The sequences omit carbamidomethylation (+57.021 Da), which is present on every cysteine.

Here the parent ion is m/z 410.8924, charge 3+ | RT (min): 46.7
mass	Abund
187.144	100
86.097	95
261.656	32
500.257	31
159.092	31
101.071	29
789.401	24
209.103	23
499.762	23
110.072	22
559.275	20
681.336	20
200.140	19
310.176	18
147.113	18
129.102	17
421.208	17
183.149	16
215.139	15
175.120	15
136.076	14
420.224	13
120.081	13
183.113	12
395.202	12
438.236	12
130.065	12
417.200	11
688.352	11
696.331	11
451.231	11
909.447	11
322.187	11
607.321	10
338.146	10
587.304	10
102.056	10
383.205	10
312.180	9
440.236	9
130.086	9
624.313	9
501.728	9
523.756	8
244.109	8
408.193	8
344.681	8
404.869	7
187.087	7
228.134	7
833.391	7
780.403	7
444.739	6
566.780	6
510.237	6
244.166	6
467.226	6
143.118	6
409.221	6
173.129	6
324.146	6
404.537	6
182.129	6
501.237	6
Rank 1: TLQVTTFQHR
Reliability: 99%
Mods: none
Elemental formula: C54H87N17O16
Calculated monoisotopic mass: 1229.6517 Da
Matched intensity: 47%
Fragment matches: 187.14 [a2]; 86.10 [immonium L/I]; 500.26 [y8-NH3++]; 101.07 [immonium Q]; 789.40 [y6]; 499.76 [y8-H2O++]; 110.07 [immonium H]; 200.14 [QV-CO internal]; 215.14 [b2]; 175.12 [y1]; 120.08 [immonium F]; 395.20 [y6++]; 688.35 [y5]; 587.30 [y4]; 312.18 [y2]; 440.24 [y3]; 344.68 [y5++]; 228.13 [QV internal]; 444.74 [y7++]
Apparently also in the isolation window: LAHEVGWQYK/3 at m/z 410.88, with 147.11 [y1]; 310.18 [y2]; 322.19 [b3]; 438.24 [y3]; 451.23 [b4]; 607.32 [b6]; 624.31 [y4]; 681.34 [y5]; 780.40 [y6]; 909.45 [y7]

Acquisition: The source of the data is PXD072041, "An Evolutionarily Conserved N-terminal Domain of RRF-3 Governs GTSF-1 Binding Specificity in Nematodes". The study covers Caenorhabditis briggsae and Pristionchus pacificus. Recorded for this sample: material: whole animals (gravid adults); genotype: wild type; treatment: IgG control (rabbit IgG); time: adult; extract: immunoprecipitation. Proteolysis was carried out with trypsin. Spectra were recorded on Q Exactive Plus using HCD fragmentation.